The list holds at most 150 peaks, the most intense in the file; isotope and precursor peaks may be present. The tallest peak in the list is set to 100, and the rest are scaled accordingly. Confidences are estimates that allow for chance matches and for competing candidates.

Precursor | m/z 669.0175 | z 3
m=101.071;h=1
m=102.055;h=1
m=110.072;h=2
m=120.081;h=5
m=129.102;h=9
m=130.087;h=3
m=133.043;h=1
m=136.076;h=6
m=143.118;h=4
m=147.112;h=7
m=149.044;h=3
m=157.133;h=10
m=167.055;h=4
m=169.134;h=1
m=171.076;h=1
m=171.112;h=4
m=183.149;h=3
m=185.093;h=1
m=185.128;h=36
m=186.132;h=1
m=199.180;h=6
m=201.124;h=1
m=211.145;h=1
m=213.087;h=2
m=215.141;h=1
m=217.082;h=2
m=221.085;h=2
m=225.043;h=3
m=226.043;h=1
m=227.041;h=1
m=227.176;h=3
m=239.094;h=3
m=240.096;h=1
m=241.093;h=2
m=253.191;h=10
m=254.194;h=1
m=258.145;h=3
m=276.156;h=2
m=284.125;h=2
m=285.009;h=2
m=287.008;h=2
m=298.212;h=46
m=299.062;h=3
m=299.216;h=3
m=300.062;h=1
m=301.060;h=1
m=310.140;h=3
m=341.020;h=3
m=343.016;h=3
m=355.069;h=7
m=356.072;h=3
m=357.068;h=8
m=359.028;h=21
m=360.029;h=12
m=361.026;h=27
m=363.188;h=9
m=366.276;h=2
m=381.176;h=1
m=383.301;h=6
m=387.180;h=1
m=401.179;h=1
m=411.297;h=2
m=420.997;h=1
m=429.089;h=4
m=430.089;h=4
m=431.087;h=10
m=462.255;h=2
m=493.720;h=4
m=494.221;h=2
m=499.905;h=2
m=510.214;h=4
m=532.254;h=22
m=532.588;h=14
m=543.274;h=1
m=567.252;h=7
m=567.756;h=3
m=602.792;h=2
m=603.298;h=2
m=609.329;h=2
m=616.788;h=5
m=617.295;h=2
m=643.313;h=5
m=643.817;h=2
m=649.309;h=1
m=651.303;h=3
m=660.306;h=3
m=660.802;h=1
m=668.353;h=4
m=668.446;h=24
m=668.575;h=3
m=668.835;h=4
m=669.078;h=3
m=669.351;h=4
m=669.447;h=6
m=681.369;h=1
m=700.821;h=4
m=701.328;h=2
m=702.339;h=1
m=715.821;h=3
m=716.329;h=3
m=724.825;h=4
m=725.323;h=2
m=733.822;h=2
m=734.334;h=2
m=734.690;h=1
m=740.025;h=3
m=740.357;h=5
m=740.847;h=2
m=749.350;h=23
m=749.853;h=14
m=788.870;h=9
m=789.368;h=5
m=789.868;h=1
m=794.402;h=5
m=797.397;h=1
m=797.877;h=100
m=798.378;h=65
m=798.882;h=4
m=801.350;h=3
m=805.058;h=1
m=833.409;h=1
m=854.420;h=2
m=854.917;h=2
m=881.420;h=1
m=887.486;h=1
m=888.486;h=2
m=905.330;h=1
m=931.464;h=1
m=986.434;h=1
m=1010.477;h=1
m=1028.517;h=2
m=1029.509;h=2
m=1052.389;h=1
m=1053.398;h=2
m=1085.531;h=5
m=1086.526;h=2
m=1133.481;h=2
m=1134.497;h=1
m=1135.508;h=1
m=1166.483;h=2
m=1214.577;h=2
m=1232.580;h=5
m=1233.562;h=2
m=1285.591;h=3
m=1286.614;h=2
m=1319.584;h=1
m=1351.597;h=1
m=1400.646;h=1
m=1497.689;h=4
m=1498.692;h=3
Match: LALLPPDAEGPHGQFVSEK
Est. probability: 0.99
Chemical formula: C91H141N23O28 | Precursor mass error: -0.5 ppm | Bond coverage: 16 of 18 | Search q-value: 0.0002 | Precursor neutral mass: 2004.031 Da | Specificity: one end was not made by the enzyme | Order not shown by the fragments: L1-A2, G13-Q14
Peaks accounted for: 101.07 is immonium Q, 102.06 is immonium E, 110.07 is immonium H, 120.08 is immonium F, 129.10 is y1-H2O, 130.09 is y1-NH3, 147.11 is y1, 157.13 is a2, 183.15 is int LP-CO, 185.09 is int PD-CO, 185.13 is b2, 186.13 is b2 iso1, 199.18 is int LL-CO, 211.15 is int LP, 213.09 is int PD, 217.08 is int SE, 227.18 is int LL, 258.15 is y2-H2O, 276.16 is y2, 284.13 is int PDA, 298.21 is b3, 299.22 is b3 iso1, 310.14 is int PPD, 363.19 is y3, 381.18 is int PPDA, 383.30 is a4, 411.30 is b4, 462.26 is y4, 543.27 is y10(2+), 609.33 is y5, 643.31 is y12(2+), 643.82 is y12(2+) iso1, 700.82 is y13(2+), 701.33 is y13(2+) iso1, 740.85 is y14-NH3(2+), 749.35 is y14(2+), 749.85 is y14(2+) iso1, 788.87 is y15-H2O(2+), 789.37 is y15-H2O(2+) iso1, 789.87 is y15-H2O(2+) iso2, 794.40 is y7, 797.88 is y15(2+), 798.38 is y15(2+) iso1, 798.88 is y15(2+) iso2, 854.42 is y16(2+), 854.92 is y16(2+) iso1, 931.46 is y8, 1028.52 is y9, 1085.53 is y10, 1086.53 is y10 iso1, 1214.58 is y11, 1400.65 is y13, 1497.69 is y14, 1498.69 is y14 iso1

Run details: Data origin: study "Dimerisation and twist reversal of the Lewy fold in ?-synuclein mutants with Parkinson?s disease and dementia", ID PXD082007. Sample species: Homo sapiens. Experimental condition: material: brain; extract: sarkosyl-insoluble fraction; method: label-free LC-MS/MS, Q Exactive Plus. Proteolysis: trypsin. Fragmentation by HCD.